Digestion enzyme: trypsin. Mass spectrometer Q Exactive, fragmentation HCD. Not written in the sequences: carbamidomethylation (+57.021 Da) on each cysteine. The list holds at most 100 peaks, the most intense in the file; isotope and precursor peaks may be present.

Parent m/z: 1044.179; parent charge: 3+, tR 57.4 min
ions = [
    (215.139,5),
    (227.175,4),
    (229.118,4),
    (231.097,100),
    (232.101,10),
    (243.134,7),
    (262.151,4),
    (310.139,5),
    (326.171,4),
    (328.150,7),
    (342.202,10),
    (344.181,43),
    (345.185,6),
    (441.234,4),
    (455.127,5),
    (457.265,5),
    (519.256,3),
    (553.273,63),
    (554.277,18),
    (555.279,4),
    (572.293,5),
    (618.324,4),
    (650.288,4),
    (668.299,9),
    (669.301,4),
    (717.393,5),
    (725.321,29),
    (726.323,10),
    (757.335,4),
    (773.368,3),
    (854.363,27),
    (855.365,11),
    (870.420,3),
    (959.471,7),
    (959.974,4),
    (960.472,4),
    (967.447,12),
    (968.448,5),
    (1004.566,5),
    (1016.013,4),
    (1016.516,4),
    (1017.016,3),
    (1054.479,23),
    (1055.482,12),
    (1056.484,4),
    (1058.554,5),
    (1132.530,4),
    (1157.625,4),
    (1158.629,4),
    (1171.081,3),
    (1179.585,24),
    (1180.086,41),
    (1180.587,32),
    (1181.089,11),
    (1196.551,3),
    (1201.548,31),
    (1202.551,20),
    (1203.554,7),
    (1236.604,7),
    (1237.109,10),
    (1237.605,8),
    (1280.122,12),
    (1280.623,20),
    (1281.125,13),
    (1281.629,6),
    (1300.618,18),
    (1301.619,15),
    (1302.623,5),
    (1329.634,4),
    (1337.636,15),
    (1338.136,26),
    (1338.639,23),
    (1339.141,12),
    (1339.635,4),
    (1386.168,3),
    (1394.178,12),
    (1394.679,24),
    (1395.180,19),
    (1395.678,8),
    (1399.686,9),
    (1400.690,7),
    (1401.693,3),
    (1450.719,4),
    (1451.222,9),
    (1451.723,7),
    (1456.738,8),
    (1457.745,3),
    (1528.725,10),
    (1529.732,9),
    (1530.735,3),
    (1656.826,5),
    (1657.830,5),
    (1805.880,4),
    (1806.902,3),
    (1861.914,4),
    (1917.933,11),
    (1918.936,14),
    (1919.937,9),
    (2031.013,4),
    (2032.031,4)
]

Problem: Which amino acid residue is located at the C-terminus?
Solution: That is arginine (R).

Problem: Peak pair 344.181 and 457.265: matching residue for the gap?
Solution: Gap 113.084: leucine or isoleucine (L/I), residue mass 113.084.

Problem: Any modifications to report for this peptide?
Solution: Yes; deamidation on N24.

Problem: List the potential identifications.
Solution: TEILDSNPTEIGGFKEVVFSIEGN[Deamidated]GAYSR
Confidence: near certain

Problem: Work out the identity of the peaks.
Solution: int(EI-28) (215.14), int(IL) (227.18), int(LD) (229.12), b2 (231.10), b2 isotope (232.10), int(EI) (243.13), y2 (262.15), int(PTE-18) (310.14), b3-18 (326.17), int(PTE) (328.15), int(ILD) (342.20), b3 (344.18), b3 isotope (345.19), int(PTEI) (441.23), b4 (457.27), y5 (553.27), y5 isotope (554.28), int(PTEIGG) (555.28), b5 (572.29), y6-18 (650.29), y6 (668.30), y6 isotope (669.30), y7 (725.32), y7 isotope (726.32), b7 (773.37), y8 (854.36), y8 isotope (855.37), b8 (870.42), y18^2+ (959.47), y18^2+ isotope (959.97), y18^2+ 2nd isotope (960.47), y9 (967.45), y9 isotope (968.45), y19^2+ (1016.01), y19^2+ isotope (1016.52), y19^2+ 2nd isotope (1017.02), y10 (1054.48), y10 isotope (1055.48), y10 2nd isotope (1056.48), y22-17^2+ (1171.08), y22^2+ (1179.59), y22^2+ isotope (1180.09), y22^2+ 2nd isotope (1180.59), y22^2+ 3rd isotope (1181.09), y11 (1201.55), y11 isotope (1202.55), y11 2nd isotope (1203.55), y23^2+ (1236.60), y23^2+ isotope (1237.11), y23^2+ 2nd isotope (1237.61), y24^2+ (1280.12), y24^2+ isotope (1280.62), y24^2+ 2nd isotope (1281.13), y24^2+ 3rd isotope (1281.63), y12 (1300.62), y12 isotope (1301.62), y12 2nd isotope (1302.62), y25^2+ (1337.64), y25^2+ isotope (1338.14), y25^2+ 2nd isotope (1338.64), y25^2+ 3rd isotope (1339.14), y26^2+ (1394.18), y26^2+ isotope (1394.68), y26^2+ 2nd isotope (1395.18), y26^2+ 3rd isotope (1395.68), y13 (1399.69), y13 isotope (1400.69), y13 2nd isotope (1401.69), y27^2+ (1450.72), y27^2+ isotope (1451.22), y27^2+ 2nd isotope (1451.72), y14 (1528.73), y14 isotope (1529.73), y14 2nd isotope (1530.74), y15 (1656.83), y15 isotope (1657.83), y18 (1917.93), y18 isotope (1918.94), y18 2nd isotope (1919.94), y19 (2031.01), y19 isotope (2032.03)

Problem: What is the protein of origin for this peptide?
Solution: Peptide chain release factor 1 (prfA, A3DIL4, Acetivibrio thermocellus), residues 145 to 173.

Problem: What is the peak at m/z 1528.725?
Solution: m/z 1528.725 = y14; the last 14 residues (EVVFSIEGNGAYSR), charge 1+.